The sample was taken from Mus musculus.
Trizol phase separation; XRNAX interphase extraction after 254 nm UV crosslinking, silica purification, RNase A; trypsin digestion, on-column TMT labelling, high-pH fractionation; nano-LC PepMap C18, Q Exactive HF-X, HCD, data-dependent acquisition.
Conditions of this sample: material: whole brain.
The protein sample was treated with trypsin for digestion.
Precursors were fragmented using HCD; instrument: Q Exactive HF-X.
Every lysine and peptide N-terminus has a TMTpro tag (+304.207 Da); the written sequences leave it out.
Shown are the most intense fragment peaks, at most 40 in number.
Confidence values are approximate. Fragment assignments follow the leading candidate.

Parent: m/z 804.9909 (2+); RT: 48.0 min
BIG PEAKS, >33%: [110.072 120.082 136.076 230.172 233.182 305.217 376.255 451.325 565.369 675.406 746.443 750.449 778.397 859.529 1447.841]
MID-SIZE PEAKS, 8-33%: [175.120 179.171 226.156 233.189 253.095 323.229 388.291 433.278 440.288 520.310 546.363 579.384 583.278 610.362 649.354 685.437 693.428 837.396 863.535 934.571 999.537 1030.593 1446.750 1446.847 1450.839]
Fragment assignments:
* 451.325 = y1+ +K
* 579.384 = y2+ +Q
* 693.428 = y3+ +N
* 750.449 = y4+ +G
* 863.535 = y5+ +I
* 934.571 = y6+ +A
* 376.255 = b1+ +A
* 433.278 = b2+ +G
* 546.363 = b3+ +L
* 675.406 = b4+ +E
* 746.443 = b5+ +A
* 859.529 = b6+ +I
* 1030.593 = b8+ +GN
* 305.217 = cleaved tag
Putative peptide: AGLEAIGNQK, near certain
Modifications: only the fixed ones | Theoretical neutral mass: 1607.9492 Da | Error: +11.2 ppm | Protein: SPARC-like protein 1 (Sparcl1, P70663) | Residues: 299-308 | Species: Mus musculus | Precursor neutral mass: 1607.967 Da